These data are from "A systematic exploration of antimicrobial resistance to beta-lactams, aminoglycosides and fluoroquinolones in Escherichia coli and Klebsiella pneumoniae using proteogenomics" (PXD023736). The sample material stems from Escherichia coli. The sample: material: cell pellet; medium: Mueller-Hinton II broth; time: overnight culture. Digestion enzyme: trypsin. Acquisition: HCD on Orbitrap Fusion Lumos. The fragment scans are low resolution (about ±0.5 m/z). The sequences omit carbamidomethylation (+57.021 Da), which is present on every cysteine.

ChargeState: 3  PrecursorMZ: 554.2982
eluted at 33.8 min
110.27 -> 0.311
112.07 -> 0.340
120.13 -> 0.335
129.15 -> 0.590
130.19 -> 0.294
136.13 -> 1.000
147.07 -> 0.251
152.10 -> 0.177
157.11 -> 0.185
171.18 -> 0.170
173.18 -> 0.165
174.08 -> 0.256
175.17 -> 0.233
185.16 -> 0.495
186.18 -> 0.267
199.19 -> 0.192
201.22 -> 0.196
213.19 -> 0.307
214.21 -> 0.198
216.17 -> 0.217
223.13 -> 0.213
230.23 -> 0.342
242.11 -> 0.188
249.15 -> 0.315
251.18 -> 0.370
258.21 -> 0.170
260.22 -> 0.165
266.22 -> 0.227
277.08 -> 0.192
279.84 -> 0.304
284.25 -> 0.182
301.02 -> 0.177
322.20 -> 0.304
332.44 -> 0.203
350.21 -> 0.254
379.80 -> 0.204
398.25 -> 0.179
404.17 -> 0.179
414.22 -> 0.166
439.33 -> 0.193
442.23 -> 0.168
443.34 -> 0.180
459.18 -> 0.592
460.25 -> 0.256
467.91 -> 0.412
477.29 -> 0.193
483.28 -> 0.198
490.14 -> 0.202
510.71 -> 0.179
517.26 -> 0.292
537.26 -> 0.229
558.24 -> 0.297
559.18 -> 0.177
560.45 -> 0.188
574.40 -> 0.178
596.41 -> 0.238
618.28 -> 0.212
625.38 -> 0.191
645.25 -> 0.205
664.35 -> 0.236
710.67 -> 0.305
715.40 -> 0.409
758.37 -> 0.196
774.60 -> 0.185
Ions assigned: {"y4": 483.28, "b2 +HL": 251.18, "b3 +A": 322.20, "b4 +H": 459.18, "b4 2+": 230.23, "b5 +V": 558.24, "b5 2+": 279.84, "b7 +LS": 758.37, "b7 2+": 379.80, "a2": 223.13, "H immonium": 110.27, "Y immonium": 136.13}
Call: HLAHVLSEKYHLVD
ID confidence: almost certain
Molecular formula: C76H117N21O21
Calculated mass: 1659.8733 Da
Error: -0.3 ppm
Matched intensity: 26%
Bonds covered: 6 of 13
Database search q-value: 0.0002
Source protein: Protein YciN (yciN, P0AB63)
Location: 70-83
Species: Escherichia coli
Neutral mass: 1659.873 Da
Order not shown by the fragments: H1-L2, L6-S7, E8-Y10, H11-D14